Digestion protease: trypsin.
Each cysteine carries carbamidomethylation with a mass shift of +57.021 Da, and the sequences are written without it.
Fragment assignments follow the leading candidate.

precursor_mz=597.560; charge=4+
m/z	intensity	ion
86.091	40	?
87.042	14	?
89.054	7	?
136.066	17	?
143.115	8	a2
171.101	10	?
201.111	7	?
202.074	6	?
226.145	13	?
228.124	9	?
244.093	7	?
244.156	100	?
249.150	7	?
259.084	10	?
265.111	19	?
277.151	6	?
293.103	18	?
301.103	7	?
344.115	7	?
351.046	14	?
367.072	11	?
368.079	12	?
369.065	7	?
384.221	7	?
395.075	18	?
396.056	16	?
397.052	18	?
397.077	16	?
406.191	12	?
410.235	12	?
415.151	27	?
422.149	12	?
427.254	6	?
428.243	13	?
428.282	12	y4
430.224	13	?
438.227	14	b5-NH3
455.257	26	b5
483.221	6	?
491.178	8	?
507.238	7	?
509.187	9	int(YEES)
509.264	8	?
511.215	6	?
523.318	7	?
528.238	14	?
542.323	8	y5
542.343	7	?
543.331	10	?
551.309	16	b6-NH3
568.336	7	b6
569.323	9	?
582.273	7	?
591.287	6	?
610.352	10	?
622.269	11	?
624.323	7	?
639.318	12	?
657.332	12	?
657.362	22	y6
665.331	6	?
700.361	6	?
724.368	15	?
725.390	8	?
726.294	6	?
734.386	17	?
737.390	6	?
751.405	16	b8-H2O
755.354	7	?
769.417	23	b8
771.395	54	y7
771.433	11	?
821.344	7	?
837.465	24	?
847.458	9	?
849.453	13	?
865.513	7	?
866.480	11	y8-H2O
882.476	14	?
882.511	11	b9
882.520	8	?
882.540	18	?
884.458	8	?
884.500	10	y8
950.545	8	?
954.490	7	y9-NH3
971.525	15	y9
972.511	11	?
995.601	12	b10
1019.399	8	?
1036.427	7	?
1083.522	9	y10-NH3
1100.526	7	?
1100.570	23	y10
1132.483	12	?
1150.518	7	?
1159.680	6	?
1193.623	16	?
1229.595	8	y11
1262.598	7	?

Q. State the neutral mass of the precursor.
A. From (m/z − 1.00728) × 4 we get 2386.211 Da.

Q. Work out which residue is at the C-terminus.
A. K (lysine).

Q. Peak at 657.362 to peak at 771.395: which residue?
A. That is a gap of 114.033, so it matches asparagine (N) (residue mass 114.043).

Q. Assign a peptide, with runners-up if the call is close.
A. GLGNILSNIIYEESLNDNAIPK
Probability correct: 0.99
Other possibilities: none found

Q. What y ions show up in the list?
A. y4, y5, y6, y7, y8, y9, y10 and y11.

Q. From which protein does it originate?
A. Vacuolating cytotoxin domain-containing protein (HG562_03850, A0AAE7P9E8, Helicobacter pylori), residues 2138 to 2159; number of other genes with the same peptide: 1.